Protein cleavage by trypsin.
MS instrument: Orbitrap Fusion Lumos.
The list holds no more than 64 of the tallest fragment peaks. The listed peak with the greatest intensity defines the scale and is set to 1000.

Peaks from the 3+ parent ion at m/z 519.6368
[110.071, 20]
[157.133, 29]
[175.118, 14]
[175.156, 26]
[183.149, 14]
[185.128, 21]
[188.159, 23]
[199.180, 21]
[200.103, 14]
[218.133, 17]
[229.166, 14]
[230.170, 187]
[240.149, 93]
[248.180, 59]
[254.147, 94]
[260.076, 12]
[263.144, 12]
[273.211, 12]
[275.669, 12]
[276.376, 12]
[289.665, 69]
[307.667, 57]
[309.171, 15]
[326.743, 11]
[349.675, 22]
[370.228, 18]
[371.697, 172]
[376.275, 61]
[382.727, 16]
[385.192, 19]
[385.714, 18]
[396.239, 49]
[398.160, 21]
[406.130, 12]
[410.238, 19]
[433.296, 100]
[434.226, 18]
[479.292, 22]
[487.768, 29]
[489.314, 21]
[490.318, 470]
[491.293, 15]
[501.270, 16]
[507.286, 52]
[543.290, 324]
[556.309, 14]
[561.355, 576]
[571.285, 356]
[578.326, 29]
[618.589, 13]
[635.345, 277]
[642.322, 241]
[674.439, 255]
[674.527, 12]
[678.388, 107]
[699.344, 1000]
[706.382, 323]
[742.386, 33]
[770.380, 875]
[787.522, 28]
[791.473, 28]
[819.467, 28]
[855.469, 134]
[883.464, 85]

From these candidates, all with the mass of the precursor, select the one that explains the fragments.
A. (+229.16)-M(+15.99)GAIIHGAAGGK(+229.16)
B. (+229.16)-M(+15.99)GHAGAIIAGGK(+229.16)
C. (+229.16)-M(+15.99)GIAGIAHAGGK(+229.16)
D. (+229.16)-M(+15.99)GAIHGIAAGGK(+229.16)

B. Matched b and y ions by option: 5 for A, 12 for B, 5 for C and 5 for D.

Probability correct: 0.99
Fragment assignments:
y1 376.275
y2 433.296
y3 490.318
y4 561.355
y5 674.439
y6 787.522
b2 434.226
b3 571.285
b4 642.322
b5 699.344
b6 770.380
b7 883.464
b2-CH4SO 370.228
b3-CH4SO 507.286
b4-CH4SO 578.326
b5-CH4SO 635.345
b6-CH4SO 706.382
b7-CH4SO 819.467
a3 543.290
a6 742.386
a7 855.469
int(AI-CO) 157.133
int(AI) 185.128
int(AGA) 200.103
H immonium 110.071
tag ion 230.170